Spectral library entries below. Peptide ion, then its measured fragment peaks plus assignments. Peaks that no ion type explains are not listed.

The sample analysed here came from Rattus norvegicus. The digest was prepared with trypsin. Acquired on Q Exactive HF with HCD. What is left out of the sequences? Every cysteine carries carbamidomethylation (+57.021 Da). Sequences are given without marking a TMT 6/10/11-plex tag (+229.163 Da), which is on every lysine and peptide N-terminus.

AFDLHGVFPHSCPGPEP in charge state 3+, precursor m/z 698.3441
110.072	96 = imm H
116.071	89 = y1+
155.082	15 = int(PG)
207.125	12 = int(PH-CO)
227.103	48 = y2-H2O+
230.171	22 = tag ion
235.120	16 = int(PH)
284.124	9 = int(GPE)
324.156	10 = y3-H2O+
342.166	13 = y3+
381.177	42 = y4-H2O+
407.227	28 = b5++
435.738	39 = b6++
482.182	8 = int(PHSC)
485.270	17 = b7++
496.239	21 = y5+
558.806	17 = b8++
563.303	100 = b3+
675.858	13 = b10++
676.387	61 = b4+
710.370	8 = b11-H2O++
719.379	12 = b11++
790.388	15 = b12-H2O++
799.407	15 = b12++
813.444	9 = b5+
870.472	8 = b6+
876.430	21 = b14++
876.928	28 = b14++ iso1
941.542	7 = a7+
969.540	27 = b7+
989.471	12 = b16++
1116.609	29 = b8+
Assignment confidence: 0.99

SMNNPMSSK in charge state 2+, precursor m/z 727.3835
230.171	100 = tag ion
317.203	14 = b1+
376.276	52 = y1+
448.243	12 = b2+
463.308	9 = y2+
550.343	15 = y3+
562.285	17 = b3+
676.328	31 = b4+
718.381	21 = precursor-H2O++
718.873	48 = precursor-NH3++
778.434	40 = y5+
892.473	11 = y6+
1137.560	8 = y8+
Assignment confidence: 0.99

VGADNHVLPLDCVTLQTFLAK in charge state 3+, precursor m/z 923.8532
110.072	30 = imm H
120.081	8 = imm F
183.149	6 = int(LP-CO)
211.145	6 = int(LP)
230.170	20 = tag ion
326.172	21 = int(PLD)
376.276	60 = y1+
412.217	100 = b6++
447.314	62 = y2+
461.751	64 = b7++
486.201	16 = int(PLDC)
518.294	41 = b8++
560.399	50 = y3+
572.324	23 = b4+
585.271	13 = int(PLDCV)
623.361	6 = b10++
680.874	20 = b11++
686.371	32 = b5+
707.468	53 = y4+
760.890	22 = b12++
795.429	6 = a6+
808.515	73 = y5+
810.939	11 = y12-NH3++
823.425	38 = b6+
851.942	36 = b14-H2O++
860.950	20 = b14++
867.976	7 = y13++
908.480	7 = b15-H2O++
917.486	9 = b15++
919.552	15 = y6-NH3+
936.575	61 = y6+
981.514	8 = b16++
1007.582	5 = a8+
1023.030	7 = b17-H2O++
1035.580	98 = b8+
1049.664	26 = y7+
1150.707	39 = y8+
1409.793	9 = y10+
1734.963	21 = y13+
Assignment confidence: 0.99

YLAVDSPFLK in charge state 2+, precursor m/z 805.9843
120.081	21 = imm F
136.076	13 = imm Y
230.170	100 = tag ion
365.240	11 = a1+
376.277	77 = y1+
393.233	64 = b1+
478.326	9 = a2+
489.360	22 = y2+
506.318	46 = b2+
577.356	43 = b3+
676.427	26 = b4+
733.483	35 = y4+
791.452	70 = b5+
820.514	66 = y5+
878.485	22 = b6+
935.536	31 = y6+
1034.615	21 = y7+
1105.646	21 = y8+
1122.614	13 = b8+
1218.730	16 = y9+
Assignment confidence: 0.99